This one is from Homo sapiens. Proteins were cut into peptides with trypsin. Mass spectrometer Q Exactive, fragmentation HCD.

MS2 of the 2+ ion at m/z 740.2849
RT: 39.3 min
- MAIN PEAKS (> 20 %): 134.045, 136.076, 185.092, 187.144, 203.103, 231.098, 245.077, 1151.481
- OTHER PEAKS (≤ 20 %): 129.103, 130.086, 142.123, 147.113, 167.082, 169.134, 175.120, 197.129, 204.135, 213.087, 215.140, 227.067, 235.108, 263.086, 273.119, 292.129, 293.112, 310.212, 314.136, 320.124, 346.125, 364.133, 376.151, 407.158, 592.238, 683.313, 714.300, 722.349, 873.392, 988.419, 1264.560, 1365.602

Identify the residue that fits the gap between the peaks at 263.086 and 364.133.
The gap is 101.047, which matches threonine (T), residue mass 101.048.

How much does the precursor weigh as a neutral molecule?
1478.555 Da, obtained as 2 × (m/z − 1.00728).

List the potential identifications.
{"GDFSGQMYETTED": "high"}

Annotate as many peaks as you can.
y1 (134.045), immonium Y (136.076), y2-H2O (245.077), y2 (263.086), int. SGQ (273.119), a3 (292.129), b3 (320.124), y3-H2O (346.125), y3 (364.133), b4 (407.158), b6 (592.238)

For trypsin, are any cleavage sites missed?
It has none.